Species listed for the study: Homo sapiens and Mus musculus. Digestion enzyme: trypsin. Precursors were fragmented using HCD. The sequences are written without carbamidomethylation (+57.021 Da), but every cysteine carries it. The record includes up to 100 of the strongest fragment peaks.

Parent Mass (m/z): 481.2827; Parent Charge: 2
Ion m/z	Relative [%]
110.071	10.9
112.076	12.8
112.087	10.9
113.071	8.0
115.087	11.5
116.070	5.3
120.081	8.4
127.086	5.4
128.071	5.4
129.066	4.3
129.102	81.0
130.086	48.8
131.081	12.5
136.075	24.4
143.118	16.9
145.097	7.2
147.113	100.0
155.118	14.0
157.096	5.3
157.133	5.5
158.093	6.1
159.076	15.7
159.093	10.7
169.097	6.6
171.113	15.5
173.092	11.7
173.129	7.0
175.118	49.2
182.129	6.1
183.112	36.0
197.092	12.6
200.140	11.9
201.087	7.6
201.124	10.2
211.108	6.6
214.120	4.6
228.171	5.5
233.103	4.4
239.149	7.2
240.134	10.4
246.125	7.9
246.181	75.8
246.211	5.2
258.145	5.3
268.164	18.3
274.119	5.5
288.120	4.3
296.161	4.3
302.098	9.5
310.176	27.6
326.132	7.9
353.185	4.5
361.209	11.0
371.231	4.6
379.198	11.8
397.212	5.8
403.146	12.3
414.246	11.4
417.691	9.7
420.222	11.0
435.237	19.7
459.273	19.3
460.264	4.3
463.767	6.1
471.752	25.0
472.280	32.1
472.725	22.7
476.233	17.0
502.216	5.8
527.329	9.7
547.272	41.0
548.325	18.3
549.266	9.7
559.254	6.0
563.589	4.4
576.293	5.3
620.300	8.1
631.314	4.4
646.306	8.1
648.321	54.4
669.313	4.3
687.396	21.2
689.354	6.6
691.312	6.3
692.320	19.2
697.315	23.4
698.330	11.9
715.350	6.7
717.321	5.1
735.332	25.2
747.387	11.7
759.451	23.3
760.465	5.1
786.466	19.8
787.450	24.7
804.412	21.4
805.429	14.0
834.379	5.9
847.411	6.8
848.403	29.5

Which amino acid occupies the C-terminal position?
R = arginine.

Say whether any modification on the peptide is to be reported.
The answer is no.

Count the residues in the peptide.
8 amino acid residues.

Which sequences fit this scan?
GTVRLPYR
Estimated probability: 90%

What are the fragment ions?
* 112.087 = immonium R-NH3
* 131.081 = a2
* 136.075 = immonium Y
* 158.093 = y1-NH3
* 159.076 = b2
* 175.118 = y1
* 240.134 = b3-H2O
* 258.145 = b3
* 397.212 = b4-NH3
* 414.246 = b4
* 435.237 = y3
* 472.280 = prec-H2O(2+)
* 527.329 = b5
* 548.325 = y4
* 687.396 = y5-NH3
* 759.451 = a7
* 786.466 = y6-NH3
* 787.450 = b7